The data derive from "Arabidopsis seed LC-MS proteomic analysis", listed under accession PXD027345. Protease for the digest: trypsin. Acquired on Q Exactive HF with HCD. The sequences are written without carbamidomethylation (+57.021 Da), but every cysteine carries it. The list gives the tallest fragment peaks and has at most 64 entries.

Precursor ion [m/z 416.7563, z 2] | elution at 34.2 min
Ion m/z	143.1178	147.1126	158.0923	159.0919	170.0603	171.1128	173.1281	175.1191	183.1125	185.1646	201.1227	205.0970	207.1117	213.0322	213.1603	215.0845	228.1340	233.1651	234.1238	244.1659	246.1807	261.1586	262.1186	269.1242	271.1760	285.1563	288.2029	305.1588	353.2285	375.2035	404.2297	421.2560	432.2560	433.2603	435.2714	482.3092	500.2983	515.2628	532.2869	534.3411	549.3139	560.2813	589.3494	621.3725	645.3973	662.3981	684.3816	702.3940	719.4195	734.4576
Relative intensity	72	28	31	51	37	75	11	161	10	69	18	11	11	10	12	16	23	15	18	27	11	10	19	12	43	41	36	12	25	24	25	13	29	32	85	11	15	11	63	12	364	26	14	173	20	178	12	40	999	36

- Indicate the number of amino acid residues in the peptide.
  Residues: 7.

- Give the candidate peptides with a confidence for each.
  IGINFLR 99%

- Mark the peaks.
  175.1191 [y1], 288.2029 [y2], 435.2714 [y3], 549.3139 [y4], 662.3981 [y5], 719.4195 [y6], 171.1128 [b2], 158.0923 [y1-NH3], 271.1760 [y2-NH3], 532.2869 [y4-NH3], 702.3940 [y6-NH3], 143.1178 [a2], 228.1340 [int(IN)], 233.1651 [int(FL-CO)], 234.1238 [int(NF-CO)], 261.1586 [int(FL)], 262.1186 [int(NF)], 285.1563 [int(GIN)], 375.2035 [int(INF)]

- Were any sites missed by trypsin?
  None.

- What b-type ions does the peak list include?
  b2.